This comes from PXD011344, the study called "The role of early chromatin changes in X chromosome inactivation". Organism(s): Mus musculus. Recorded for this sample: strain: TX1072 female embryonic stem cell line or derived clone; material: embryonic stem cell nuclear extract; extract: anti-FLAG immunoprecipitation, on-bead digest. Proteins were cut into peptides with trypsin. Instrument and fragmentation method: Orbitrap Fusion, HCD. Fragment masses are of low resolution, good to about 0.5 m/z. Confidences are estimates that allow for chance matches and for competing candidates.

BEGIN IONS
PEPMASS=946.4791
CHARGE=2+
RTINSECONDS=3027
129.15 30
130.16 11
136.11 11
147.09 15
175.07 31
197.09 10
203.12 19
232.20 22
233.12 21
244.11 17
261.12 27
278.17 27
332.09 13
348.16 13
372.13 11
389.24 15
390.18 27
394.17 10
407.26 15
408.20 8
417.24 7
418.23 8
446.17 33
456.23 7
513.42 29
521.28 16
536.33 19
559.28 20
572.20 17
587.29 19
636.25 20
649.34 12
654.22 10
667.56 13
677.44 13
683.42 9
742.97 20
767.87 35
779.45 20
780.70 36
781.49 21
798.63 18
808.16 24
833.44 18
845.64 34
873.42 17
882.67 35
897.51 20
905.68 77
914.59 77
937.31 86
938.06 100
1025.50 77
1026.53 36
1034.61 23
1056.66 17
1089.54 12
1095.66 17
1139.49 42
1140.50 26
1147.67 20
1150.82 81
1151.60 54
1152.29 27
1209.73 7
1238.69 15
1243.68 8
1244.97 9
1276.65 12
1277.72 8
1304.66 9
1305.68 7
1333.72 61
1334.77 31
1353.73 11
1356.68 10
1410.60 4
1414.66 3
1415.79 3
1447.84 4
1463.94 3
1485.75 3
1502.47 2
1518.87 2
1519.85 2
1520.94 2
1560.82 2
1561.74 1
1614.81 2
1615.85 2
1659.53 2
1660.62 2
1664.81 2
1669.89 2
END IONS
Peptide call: AMENIGELKKEIEEMK, very high
PTMs: none | Molecular formula: C80H138N20O28S2 | Theoretical neutral mass: 1890.9431 Da | Explained intensity: 37% | Cleavages seen: 12 of 15 | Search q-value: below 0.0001 | Precursor neutral mass: 1890.944 Da
Annotated peaks:
129.15 → y1-H2O
147.09 → y1
175.07 → a2
203.12 → b2
261.12 → y2-NH3
278.17 → y2
332.09 → b3
389.24 → y3-H2O
390.18 → y3-NH3
407.26 → y3
418.23 → a4
446.17 → b4
536.33 → y4
559.28 → b5
649.34 → y5
667.56 → y11²⁺
780.70 → y13²⁺
808.16 → b14²⁺
845.64 → y14²⁺
873.42 → b15²⁺
937.31 → p-H2O²⁺
1034.61 → y8
1147.67 → y9
1243.68 → b11
1276.65 → y10
1277.72 → y10 13C
1333.72 → y11
1334.77 → y11 13C
1356.68 → b12
1485.75 → b13
1560.82 → y13
1561.74 → y13 13C
1614.81 → b14
1615.85 → b14 13C